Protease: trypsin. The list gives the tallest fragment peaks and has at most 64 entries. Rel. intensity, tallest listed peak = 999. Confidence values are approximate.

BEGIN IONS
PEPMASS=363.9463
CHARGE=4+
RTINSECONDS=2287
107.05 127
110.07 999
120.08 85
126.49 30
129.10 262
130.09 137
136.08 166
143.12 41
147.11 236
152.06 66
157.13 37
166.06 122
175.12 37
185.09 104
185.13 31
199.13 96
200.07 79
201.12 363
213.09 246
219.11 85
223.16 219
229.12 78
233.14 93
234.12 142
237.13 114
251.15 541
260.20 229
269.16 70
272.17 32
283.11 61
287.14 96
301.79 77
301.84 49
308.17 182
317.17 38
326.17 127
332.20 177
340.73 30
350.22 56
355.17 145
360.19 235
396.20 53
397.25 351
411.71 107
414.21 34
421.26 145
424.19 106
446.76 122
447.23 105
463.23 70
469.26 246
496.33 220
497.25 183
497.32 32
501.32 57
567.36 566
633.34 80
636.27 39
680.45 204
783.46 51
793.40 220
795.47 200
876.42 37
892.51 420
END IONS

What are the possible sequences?
M(ox)YLHPDIAVHLK
Conf.: 99%
Next best: none found

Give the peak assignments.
{"110.07": "Imm-H", "129.10": "y1-H2O", "130.09": "y1-NH3", "136.08": "Imm-Y", "147.11": "y1", "157.13": "internal IA-CO", "185.09": "internal PD-CO", "185.13": "internal IA", "199.13": "y3 2+", "201.12": "internal DI-CO", "213.09": "internal PD", "223.16": "internal LH-CO", "229.12": "internal DI", "237.13": "internal VH", "251.15": "internal LH", "260.20": "y2", "283.11": "a2", "308.17": "internal AVH", "326.17": "internal PDI", "340.73": "y6 2+", "350.22": "internal VHL", "360.19": "b3-CH4SO", "397.25": "y3", "414.21": "internal YLH", "421.26": "internal IAVH", "446.76": "y8 2+", "463.23": "internal LHPD", "497.25": "b4-CH4SO", "567.36": "y5", "633.34": "internal PDIAVH", "680.45": "y6", "795.47": "y7"}

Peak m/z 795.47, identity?
The annotation at m/z 795.47 is y7, which stands for the last 7 residues (DIAVHLK), charge 1+.

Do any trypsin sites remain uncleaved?
There are none.

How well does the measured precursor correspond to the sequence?
Calculation gives m/z 363.9472, hence an error of -2.3 ppm.

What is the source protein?
Cullin-1 (SMACR_07196, A0A8S8ZRM1), residues 278 to 289.